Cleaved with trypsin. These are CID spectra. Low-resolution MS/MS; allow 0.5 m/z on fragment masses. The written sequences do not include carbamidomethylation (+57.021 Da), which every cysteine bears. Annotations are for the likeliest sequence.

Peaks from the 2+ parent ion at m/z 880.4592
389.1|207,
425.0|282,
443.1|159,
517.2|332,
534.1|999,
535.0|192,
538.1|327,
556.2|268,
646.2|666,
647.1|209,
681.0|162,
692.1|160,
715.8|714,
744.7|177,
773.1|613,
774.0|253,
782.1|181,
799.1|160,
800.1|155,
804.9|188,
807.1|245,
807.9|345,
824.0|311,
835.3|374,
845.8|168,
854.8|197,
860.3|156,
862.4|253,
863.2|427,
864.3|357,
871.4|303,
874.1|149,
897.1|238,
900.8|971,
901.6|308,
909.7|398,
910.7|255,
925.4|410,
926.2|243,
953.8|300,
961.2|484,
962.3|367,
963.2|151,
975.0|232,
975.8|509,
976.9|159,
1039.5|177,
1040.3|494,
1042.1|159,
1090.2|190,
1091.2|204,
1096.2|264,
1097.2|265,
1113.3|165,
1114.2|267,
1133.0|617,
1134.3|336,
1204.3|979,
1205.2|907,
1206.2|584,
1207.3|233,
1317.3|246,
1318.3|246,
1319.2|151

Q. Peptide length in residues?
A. The peptide has 15 residues.

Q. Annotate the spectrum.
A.
m/z 389.1: y3
m/z 425.0: b4-H2O
m/z 443.1: b4
m/z 517.2: y4
m/z 538.1: b5-H2O
m/z 556.2: b5
m/z 646.2: y5
m/z 647.1: y5 iso1
m/z 715.8: y12++
m/z 782.1: b7-NH3
m/z 799.1: b7
m/z 871.4: prec-H2O++
m/z 874.1: y7
m/z 961.2: y8
m/z 962.3: y8 iso1
m/z 1090.2: y9
m/z 1097.2: b10-NH3
m/z 1114.2: b10
m/z 1204.3: y10
m/z 1205.2: y10 iso1
m/z 1317.3: y11
m/z 1318.3: y11 iso1

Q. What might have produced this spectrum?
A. ESLLINESDIEQTLR (secure)

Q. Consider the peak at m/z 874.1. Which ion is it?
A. m/z: 874.1 | Ion: y7 | Description: the last 7 residues (DIEQTLR), charge 1+